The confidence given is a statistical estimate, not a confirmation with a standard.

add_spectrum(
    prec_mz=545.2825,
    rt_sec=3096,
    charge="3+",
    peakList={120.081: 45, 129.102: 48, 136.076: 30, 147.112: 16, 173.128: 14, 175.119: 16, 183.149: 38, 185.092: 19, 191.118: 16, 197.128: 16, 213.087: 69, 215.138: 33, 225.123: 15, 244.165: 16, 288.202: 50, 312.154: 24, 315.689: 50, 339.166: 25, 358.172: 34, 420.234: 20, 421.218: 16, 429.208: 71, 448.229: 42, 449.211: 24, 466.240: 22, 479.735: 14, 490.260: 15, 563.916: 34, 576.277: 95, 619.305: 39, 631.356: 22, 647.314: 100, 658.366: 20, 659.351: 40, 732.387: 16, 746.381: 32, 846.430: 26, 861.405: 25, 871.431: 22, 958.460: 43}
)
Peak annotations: {"147.11": "y1", "358.17": "y4", "429.21": "y5", "576.28": "y6", "647.31": "y7", "746.38": "y8", "861.41": "y9", "958.46": "y10", "479.74": "y10²⁺", "466.24": "b4", "129.10": "y1-H2O", "213.09": "b2-NH3", "312.15": "b3-NH3", "448.23": "b4-H2O", "449.21": "b4-NH3", "658.37": "b6-H2O", "659.35": "b6-NH3", "871.43": "b8-NH3", "120.08": "Imm-F"}
Interpretation: QTVHPIPDVAFAD(-18.01)GGK (prob. 0.85); something unlisted (prob. 0.15)
Modifications: dehydration on D13
Molecular formula: C74H112N20O22
Precursor error: -0.2 ppm
Explained intensity: 60%
Bonds covered: 9 of 15
Protein: Nucleoporin POM152 (POM152, P39685)
Position in protein: 1029-1044
Taxon: Saccharomyces cerevisiae
Stretches of unproven order: Q1-H4, P5-I6, D13-G15

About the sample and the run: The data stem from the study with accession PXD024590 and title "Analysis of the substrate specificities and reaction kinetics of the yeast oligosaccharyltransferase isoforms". Sampled organism(s): Saccharomyces cerevisiae. Recorded for this sample: strain: BY4742 derivative; material: purified oligosaccharyltransferase complex; genotype: OST3 complex only (ost6 deletion, OST3 overexpression, OST4-1D4 tag); extract: tryptic peptides, EndoH deglycosylated. Digest: trypsin. Acquisition: HCD on Q Exactive.